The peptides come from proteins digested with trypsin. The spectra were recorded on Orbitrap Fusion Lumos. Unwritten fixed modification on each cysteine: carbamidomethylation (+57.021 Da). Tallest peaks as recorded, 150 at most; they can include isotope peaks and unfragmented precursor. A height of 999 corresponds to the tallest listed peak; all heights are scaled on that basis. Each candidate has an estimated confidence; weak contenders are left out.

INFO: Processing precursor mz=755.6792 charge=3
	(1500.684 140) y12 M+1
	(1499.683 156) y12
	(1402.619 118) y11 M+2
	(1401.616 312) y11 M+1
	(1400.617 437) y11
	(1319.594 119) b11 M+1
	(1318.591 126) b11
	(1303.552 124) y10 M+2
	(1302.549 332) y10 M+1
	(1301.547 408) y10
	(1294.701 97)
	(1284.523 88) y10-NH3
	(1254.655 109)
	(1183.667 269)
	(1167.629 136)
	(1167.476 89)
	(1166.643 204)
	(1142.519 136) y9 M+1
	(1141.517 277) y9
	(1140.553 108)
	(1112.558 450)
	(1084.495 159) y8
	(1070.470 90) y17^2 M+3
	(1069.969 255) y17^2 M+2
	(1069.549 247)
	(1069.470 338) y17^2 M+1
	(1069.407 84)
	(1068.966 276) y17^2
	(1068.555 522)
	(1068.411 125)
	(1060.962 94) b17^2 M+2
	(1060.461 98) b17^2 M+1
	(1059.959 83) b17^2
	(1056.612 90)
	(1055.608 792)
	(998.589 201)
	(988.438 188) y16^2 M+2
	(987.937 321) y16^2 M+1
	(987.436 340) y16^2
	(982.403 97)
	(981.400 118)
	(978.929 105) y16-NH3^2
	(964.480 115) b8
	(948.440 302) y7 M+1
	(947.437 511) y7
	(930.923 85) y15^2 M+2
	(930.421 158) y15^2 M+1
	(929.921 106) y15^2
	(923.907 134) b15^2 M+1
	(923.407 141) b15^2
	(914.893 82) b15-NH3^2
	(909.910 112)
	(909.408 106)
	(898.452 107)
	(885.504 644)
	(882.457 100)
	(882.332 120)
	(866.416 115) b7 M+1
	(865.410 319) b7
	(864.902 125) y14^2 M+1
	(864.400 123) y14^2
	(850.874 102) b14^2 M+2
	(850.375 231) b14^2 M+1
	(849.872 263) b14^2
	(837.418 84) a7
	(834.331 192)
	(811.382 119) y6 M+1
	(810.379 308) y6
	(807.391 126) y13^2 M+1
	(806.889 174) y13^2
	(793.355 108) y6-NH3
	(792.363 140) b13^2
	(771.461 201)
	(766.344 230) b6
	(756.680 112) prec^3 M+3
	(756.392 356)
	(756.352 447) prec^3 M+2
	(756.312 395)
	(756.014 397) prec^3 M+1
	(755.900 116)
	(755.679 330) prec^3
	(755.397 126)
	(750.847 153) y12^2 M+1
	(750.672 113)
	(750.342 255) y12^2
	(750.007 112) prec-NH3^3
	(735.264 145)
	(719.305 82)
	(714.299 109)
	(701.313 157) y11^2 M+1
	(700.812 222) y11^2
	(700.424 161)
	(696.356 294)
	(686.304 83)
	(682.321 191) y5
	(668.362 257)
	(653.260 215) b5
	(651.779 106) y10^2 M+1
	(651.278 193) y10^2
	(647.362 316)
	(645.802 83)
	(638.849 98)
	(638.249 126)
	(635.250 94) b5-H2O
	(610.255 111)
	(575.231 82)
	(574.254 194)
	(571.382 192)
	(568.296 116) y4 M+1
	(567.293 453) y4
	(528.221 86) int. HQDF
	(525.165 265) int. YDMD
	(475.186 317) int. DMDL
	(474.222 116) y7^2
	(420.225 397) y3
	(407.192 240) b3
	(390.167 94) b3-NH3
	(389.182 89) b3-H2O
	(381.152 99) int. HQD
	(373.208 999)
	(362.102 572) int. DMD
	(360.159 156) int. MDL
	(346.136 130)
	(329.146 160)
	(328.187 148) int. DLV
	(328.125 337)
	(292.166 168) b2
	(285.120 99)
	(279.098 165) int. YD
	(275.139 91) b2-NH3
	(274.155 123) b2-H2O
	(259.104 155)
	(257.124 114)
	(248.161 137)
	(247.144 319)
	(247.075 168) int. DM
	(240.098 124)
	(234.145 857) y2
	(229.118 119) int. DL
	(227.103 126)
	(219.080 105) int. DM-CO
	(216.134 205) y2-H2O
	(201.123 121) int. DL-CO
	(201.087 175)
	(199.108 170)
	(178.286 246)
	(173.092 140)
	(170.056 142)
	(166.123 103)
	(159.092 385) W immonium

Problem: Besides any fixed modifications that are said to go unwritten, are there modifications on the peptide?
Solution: No, there is none to report.

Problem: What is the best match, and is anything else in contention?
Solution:
1. KYDMDLVVCGHHQDFWSK (0.99)

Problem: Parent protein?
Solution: Universal stress protein A (uspA, P0AED2), residues 101 to 118.

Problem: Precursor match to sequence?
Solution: The m/z calculates to 755.6787, so the error is +0.7 ppm.

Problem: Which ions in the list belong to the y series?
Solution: y2, y3, y4, y5, y6, y7, y8, y9, y10, y11, y12, y13, y14, y15, y16 and y17.